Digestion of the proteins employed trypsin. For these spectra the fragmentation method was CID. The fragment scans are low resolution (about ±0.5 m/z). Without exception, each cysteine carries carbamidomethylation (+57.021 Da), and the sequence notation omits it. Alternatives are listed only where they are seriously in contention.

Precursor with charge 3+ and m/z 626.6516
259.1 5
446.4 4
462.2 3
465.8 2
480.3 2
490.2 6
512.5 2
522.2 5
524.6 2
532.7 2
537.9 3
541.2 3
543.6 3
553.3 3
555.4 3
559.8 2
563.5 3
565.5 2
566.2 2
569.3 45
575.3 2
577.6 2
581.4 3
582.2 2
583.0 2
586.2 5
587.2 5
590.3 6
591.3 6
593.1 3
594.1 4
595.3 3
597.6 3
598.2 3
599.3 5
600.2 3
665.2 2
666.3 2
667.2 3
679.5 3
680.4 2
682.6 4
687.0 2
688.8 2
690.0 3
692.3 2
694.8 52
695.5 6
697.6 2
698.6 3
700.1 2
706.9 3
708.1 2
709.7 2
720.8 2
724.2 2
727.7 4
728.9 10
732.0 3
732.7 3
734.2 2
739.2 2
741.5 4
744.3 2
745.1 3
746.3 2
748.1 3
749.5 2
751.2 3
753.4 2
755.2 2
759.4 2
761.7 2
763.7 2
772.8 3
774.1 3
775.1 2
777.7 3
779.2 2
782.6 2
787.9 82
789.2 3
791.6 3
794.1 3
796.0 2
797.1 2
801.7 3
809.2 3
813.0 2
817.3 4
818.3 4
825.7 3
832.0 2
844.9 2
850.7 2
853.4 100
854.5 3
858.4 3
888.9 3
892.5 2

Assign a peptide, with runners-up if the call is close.
#1 TAMWGNLLVTADNSKEK - 0.99

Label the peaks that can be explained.
490.2 [b(4)] | 569.3 [y(15) 3+] | 694.8 [y(13) 2+ or b(13) 2+] | 728.9 [b(14)-H2O 2+] | 787.9 [y(14) 2+] | 853.4 [y(15) 2+] | 892.5 [y(8)]

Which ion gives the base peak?
Identity of m/z 853.4: y(15) 2+ - the last 15 residues (MWGNLLVTADNSKEK), charge 2+.

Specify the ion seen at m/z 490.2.
You are looking at b(4) at m/z 490.2, which corresponds to the first 4 residues (TAMW), charge 1+.